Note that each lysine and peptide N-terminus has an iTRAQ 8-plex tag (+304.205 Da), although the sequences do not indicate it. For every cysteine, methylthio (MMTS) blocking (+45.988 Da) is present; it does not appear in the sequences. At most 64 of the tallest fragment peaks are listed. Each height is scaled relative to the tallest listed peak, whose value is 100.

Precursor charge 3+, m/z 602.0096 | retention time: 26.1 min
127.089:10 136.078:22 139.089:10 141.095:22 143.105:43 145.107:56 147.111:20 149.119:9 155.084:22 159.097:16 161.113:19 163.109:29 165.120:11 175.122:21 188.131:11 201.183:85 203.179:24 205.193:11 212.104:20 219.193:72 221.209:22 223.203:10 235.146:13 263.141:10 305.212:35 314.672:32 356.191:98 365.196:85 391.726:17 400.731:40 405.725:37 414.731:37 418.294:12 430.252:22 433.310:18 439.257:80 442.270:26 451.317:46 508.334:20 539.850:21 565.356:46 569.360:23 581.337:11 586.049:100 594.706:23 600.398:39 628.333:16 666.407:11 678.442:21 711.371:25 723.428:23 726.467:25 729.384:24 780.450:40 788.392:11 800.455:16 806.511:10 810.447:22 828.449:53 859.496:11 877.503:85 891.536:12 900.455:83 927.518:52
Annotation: 451.317 y(1), 508.334 y(2), 565.356 y(3), 666.407 y(4), 723.428 y(5), 780.450 y(6), 877.503 y(7), 439.257 y(7)++, 442.270 b(1), 628.333 b(3), 314.672 b(3)++, 729.384 b(4), 365.196 b(4)++, 828.449 b(5), 414.731 b(5)++, 927.518 b(6), 433.310 y(1)-H2O, 859.496 y(7)-H2O, 430.252 y(7)-H2O++, 711.371 b(4)-H2O, 356.191 b(4)-H2O++, 810.447 b(5)-H2O, 405.725 b(5)-H2O++, 800.455 a(5), 212.104 internal PGG, 305.212 tag ion
Top hit: HGETVVPGGTGGK [99%]
Modified residues: only the fixed ones; Theoretical neutral mass: 1803.0100 Da; Error: -1.7 ppm; Matched intensity: 49%; Bonds covered: 11 of 12; Order taken from the database: G2-E3

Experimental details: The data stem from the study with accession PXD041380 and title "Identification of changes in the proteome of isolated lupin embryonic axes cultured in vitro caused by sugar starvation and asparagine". Organisms in this study: Lupinus albus and Lupinus mutabilis. Experimental condition: material: embryonic axes; time: 96 h in vitro culture; medium: Heller medium. Proteolysis: trypsin. Mass spectrometer: Q Exactive.